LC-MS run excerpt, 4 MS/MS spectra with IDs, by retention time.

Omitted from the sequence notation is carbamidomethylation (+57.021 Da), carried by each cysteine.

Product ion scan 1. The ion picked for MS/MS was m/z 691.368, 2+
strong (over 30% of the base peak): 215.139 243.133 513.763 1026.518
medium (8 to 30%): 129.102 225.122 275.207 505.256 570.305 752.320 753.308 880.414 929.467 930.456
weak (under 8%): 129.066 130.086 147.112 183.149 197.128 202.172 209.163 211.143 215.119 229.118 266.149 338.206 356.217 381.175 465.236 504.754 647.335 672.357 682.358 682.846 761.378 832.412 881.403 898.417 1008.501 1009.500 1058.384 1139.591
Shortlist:
  EILPPANQEDKK (prob. 99%)
Protein's organism: Homo sapiens
Stretches of unproven order: E1-I2, Q8-D10
Peak assignments: 129.102: y1-H2O, 130.086: y1-NH3, 147.112: y1, 183.149: int. LP-CO, 211.143: int. LP, 215.139: a2, 225.122: b2-H2O, 243.133: b2, 266.149: int. PPA, 275.207: y2, 338.206: b3-H2O, 356.217: b3, 465.236: y8 2+, 504.754: y9-H2O 2+, 513.763: y9 2+, 570.305: y10 2+, 647.335: y5, 682.358: p-H2O 2+, 761.378: y6, 832.412: y7, 929.467: y8, 1008.501: y9-H2O, 1009.500: y9-NH3, 1026.518: y9

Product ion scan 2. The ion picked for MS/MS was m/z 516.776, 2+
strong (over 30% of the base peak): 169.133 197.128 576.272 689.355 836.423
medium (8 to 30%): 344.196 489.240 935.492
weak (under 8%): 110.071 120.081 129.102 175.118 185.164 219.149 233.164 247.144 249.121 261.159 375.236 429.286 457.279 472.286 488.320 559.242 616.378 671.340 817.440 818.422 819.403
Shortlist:
  PVFLSGQER (prob. 99%)
Protein's organism: Homo sapiens
Stretches of unproven order: G6-E8
Peak assignments: 120.081: F immonium, 169.133: a2, 175.118: y1, 197.128: b2, 219.149: int. VF-CO, 233.164: int. FL-CO, 247.144: int. VF, 261.159: int. FL, 344.196: b3, 429.286: a4, 457.279: b4, 489.240: y4, 559.242: y5-NH3, 576.272: y5, 671.340: y6-H2O, 689.355: y6, 819.403: y7-NH3, 836.423: y7, 935.492: y8

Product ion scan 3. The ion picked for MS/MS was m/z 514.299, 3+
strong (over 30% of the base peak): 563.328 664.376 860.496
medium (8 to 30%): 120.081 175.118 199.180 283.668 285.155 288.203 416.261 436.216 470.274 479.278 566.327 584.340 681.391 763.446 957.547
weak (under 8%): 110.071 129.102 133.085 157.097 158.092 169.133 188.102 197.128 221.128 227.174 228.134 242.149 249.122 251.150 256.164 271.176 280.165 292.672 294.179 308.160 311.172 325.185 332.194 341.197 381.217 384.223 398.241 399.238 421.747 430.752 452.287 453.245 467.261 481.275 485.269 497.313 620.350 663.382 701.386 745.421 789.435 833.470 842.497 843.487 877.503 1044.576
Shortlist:
  VGVQLSPPVTFQLR (prob. 99%)
Protein's organism: Homo sapiens
Stretches of unproven order: none
Peak assignments: 120.081: F immonium, 129.102: a2, 157.097: b2, 158.092: y1-NH3, 169.133: int. PV-CO, 175.118: y1, 197.128: int. PV, 221.128: int. TF-CO, 228.134: int. VQ, 242.149: int. QL, 249.122: int. TF, 256.164: b3, 271.176: y2-NH3, 285.155: int. GVQ, 288.203: y2, 294.179: int. PPV, 384.223: b4, 398.241: int. GVQL, 399.238: y3-NH3, 416.261: y3, 421.747: y7-H2O 2+, 430.752: y7 2+, 470.274: y8-H2O 2+, 479.278: y8 2+, 481.275: y13 3+, 563.328: y4, 566.327: b6-H2O, 584.340: b6, 663.382: b7-H2O, 664.376: y5, 681.391: b7, 763.446: y6, 860.496: y7, 877.503: b9, 957.547: y8, 1044.576: y9

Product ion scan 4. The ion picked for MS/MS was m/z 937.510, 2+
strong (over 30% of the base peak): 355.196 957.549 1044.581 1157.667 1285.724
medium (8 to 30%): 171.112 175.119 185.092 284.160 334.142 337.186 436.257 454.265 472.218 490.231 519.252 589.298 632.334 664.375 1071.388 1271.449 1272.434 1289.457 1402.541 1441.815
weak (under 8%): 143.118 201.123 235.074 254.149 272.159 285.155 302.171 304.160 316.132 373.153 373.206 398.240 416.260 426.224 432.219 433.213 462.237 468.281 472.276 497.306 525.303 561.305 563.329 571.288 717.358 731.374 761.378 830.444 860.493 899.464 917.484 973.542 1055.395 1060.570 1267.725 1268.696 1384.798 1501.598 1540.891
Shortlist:
  VSM[+15.9949]VGVQLSPPVTFQLR (prob. 99%)
Protein's organism: Homo sapiens
Stretches of unproven order: V1-M3, P11-V12, Q15-L16
Peak assignments: 175.119: y1, 185.092: int. SP, 201.123: int. LS, 235.074: int. SM[+15.9949], 285.155: int. GVQ, 316.132: b3-H2O, 334.142: b3, 398.240: int. GVQL, 416.260: y3, 433.213: b4, 462.237: a5, 472.218: b5-H2O, 490.231: b5, 525.303: b6-CH4SO, 561.305: a6, 563.329: y4, 571.288: b6-H2O, 589.298: b6, 664.375: y5, 717.358: b7, 830.444: b8, 860.493: y7, 899.464: b9-H2O, 917.484: b9, 957.549: y8, 1044.581: y9, 1157.667: y10, 1267.725: y11-H2O, 1268.696: y11-NH3, 1285.724: y11, 1384.798: y12, 1441.815: y13, 1540.891: y14

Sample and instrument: Species: Homo sapiens. Note that fragmentation was by HCD.